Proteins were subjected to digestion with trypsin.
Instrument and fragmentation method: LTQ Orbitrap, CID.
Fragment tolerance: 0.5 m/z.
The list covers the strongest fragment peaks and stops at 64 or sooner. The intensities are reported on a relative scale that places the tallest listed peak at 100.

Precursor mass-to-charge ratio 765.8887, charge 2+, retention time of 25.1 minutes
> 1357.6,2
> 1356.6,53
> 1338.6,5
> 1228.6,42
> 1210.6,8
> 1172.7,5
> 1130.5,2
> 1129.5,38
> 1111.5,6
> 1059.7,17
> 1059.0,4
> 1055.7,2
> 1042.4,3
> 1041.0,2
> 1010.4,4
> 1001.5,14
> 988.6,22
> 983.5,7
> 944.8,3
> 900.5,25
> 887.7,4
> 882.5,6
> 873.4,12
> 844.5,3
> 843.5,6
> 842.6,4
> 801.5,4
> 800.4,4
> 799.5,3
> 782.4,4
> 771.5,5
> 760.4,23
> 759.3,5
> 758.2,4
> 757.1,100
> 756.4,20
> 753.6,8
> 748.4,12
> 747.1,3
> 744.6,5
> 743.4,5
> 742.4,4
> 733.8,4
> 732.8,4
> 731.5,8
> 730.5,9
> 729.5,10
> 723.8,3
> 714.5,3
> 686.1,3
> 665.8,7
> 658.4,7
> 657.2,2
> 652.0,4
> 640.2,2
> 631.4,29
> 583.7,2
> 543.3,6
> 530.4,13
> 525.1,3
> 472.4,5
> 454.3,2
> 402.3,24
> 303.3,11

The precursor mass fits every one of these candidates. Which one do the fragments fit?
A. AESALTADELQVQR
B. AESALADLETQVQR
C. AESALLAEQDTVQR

B; AESALADLETQVQR.

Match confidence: almost certain
Fragment matches: {"y2 +QR": 303.3, "y3 +V": 402.3, "y4 +Q": 530.4, "y5 +T": 631.4, "y6 +E": 760.4, "y7 +L": 873.4, "y8 +D": 988.6, "y9 +A": 1059.7, "y10 +L": 1172.7, "b5": 472.4, "b6 +A": 543.3, "b7 +D": 658.4, "b8 +L": 771.5, "b9 +E": 900.5, "b10 +T": 1001.5, "b11 +Q": 1129.5, "b12 +V": 1228.6, "b13 +Q": 1356.6, "y6-H2O": 742.4, "b5-H2O": 454.3, "b7-H2O": 640.2, "b9-H2O": 882.5, "b10-H2O": 983.5, "b11-H2O": 1111.5, "b12-H2O": 1210.6, "b13-H2O": 1338.6, "precursor-H2O²⁺": 757.1, "b11 13C": 1130.5, "b13 13C": 1357.6}